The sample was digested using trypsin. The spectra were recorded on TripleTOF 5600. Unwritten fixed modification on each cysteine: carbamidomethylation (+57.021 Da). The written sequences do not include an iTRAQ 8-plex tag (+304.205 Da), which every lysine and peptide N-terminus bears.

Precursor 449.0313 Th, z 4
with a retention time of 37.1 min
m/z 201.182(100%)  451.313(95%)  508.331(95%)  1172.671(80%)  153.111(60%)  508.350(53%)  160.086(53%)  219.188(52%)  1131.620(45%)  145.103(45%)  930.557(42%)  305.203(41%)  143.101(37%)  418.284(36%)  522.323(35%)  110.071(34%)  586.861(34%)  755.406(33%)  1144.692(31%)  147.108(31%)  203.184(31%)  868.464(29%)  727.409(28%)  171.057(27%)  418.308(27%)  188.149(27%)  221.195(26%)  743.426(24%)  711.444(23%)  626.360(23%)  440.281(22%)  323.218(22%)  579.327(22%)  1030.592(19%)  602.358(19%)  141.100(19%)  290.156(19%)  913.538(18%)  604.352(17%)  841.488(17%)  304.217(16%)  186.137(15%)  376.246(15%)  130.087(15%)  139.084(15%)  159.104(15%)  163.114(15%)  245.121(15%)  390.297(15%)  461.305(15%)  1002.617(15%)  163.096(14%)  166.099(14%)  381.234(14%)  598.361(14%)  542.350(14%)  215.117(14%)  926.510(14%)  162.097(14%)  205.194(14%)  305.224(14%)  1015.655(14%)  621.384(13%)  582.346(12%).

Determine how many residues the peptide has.
11 residues in total.

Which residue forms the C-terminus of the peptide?
K (lysine).

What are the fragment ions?
451.313 is y1 +K, 508.331 is y2 +G, 418.284 is b1 +I, 604.352 is b3 +AD, 930.557 is b6 +RLG, 522.323 is b7++ +L, 1172.671 is b8 +E, 586.861 is y8-NH3++, 743.426 is b4-NH3, 913.538 is b6-NH3, 390.297 is a1, 1144.692 is a8

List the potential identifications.
IADRLGLELGK
Reliability: confident

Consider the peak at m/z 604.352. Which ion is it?
The ion observed at m/z 604.352 is b3. It represents the first 3 residues (IAD), charge 1+.

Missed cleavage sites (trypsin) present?
The count is 1, after R4.

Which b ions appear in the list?
b1, b3, b6, b7 and b8.

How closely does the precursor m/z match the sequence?
Theory gives m/z 449.0331; the error is then -4.0 ppm.